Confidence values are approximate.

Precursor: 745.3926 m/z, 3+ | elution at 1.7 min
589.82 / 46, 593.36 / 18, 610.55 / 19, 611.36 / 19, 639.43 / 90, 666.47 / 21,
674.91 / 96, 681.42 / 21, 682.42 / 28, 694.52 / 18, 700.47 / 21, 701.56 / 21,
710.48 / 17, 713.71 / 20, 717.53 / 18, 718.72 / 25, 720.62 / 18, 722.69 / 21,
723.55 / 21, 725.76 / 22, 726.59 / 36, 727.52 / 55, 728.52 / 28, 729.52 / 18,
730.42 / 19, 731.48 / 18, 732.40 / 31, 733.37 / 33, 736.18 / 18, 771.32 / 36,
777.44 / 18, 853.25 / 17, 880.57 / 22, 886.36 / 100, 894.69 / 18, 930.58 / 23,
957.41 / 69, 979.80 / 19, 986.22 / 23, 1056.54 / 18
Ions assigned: -
What it could be: not identified

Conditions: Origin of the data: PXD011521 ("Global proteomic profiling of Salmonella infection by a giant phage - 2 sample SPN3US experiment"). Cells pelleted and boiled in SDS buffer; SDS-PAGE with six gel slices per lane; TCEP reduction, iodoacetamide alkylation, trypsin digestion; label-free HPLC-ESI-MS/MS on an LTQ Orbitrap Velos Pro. Proteolysis was carried out with trypsin. Spectra were acquired on LTQ Orbitrap Velos. Expect fragment mass errors of up to 0.5 m/z.